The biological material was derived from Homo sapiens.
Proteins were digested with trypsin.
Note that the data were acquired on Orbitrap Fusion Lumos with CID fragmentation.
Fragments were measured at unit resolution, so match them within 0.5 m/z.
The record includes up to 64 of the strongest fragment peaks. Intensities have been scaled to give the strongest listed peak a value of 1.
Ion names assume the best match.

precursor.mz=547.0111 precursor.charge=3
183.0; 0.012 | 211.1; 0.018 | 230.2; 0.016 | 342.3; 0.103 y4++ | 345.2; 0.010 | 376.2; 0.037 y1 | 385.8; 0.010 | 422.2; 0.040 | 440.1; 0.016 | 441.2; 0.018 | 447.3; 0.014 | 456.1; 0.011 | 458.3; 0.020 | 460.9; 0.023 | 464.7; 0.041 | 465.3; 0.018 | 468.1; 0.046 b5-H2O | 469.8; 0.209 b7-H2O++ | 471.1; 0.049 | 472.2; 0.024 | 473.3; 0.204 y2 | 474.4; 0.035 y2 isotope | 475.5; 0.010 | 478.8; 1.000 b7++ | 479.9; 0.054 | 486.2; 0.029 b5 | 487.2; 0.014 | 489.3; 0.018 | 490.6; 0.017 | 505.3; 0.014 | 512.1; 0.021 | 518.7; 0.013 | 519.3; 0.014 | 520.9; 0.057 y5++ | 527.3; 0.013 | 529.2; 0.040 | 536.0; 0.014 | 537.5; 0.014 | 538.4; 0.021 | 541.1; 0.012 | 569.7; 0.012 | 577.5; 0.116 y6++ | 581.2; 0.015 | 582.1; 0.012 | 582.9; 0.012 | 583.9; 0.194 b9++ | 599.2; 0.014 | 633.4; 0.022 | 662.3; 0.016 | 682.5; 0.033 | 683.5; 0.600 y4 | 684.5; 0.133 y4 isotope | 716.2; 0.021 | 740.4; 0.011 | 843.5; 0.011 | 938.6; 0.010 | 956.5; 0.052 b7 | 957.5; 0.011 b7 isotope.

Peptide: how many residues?
Number of residues: 11.

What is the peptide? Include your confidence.
EADGILK[TMT6plex]PLPK[TMT6plex]
Assignment confidence: very high, 99%
Other contenders: none in contention

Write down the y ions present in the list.
y1, y2, y4, y5 and y6.

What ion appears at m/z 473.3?
The peak at m/z 473.3 is the ion y2, which here means the last 2 residues (PK), charge 1+.

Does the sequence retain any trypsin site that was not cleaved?
The peptide contains none.